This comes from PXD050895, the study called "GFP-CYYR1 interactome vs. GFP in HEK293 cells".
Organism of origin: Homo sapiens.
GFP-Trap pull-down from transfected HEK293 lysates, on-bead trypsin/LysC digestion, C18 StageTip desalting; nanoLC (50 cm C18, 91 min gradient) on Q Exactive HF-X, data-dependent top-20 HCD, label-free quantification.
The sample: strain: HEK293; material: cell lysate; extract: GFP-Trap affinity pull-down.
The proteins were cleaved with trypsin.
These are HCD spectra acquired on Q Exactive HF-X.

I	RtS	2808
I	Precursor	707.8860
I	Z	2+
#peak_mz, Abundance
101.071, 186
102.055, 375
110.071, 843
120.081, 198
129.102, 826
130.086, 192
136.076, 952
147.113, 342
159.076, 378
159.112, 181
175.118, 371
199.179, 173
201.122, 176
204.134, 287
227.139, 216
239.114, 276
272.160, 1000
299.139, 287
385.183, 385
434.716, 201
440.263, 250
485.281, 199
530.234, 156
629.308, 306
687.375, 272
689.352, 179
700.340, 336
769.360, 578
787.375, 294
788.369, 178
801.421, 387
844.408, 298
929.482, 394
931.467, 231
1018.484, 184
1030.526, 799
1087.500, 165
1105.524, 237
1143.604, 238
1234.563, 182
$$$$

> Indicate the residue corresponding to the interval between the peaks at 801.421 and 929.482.
The gap equals 128.061 and corresponds to glutamine (Q), which has a residue mass of 128.059.

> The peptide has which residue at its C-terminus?
Arginine, R.

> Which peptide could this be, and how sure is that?
1. SALLTQNGTGSLPR - near certain

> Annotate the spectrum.
immonium Q at 101.071; b2 at 159.076; y1 at 175.118; b3 at 272.160; y7 at 687.375; y8 at 801.421; y9 at 929.482; b11 at 1030.526; b12 at 1143.604
Probably mixed in: HTFSGVASVESSSGEAFHVGK/3 at m/z 707.34, with y1 at 147.113; y2 at 204.134; b2 at 239.114; y4 at 440.263; b5 at 530.234; b6 at 629.308; b7 at 700.340; b8 at 787.375; y9 at 931.467; y11 at 1105.524; y12 at 1234.563